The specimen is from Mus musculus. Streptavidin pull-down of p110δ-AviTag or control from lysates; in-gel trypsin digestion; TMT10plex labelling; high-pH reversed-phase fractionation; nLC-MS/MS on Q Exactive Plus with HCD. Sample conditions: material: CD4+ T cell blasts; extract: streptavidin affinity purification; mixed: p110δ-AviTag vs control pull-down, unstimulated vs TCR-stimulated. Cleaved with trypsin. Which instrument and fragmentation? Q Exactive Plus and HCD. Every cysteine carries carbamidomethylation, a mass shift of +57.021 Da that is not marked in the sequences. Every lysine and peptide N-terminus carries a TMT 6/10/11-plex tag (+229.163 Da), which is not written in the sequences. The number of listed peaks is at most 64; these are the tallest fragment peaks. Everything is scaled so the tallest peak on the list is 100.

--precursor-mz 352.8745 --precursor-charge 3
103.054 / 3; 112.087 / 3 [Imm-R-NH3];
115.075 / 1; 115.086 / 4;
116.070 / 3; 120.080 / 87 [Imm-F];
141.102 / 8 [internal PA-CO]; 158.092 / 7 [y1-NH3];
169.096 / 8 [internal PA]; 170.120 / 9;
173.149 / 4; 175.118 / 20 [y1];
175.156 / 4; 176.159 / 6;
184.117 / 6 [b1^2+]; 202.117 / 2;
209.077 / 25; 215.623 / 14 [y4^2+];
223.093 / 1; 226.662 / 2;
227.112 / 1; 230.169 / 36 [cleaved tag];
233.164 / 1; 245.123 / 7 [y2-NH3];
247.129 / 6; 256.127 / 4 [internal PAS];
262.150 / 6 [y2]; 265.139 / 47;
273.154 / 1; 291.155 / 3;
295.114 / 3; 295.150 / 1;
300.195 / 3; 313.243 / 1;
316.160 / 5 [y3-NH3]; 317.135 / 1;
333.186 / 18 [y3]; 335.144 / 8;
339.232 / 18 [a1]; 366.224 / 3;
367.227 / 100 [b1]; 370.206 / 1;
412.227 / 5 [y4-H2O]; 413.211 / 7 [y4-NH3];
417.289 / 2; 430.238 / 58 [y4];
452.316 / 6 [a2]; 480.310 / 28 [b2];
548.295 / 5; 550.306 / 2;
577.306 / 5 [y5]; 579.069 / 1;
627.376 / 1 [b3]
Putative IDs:
  HIFPASR: high, 99%
Mass error: -5.9 ppm
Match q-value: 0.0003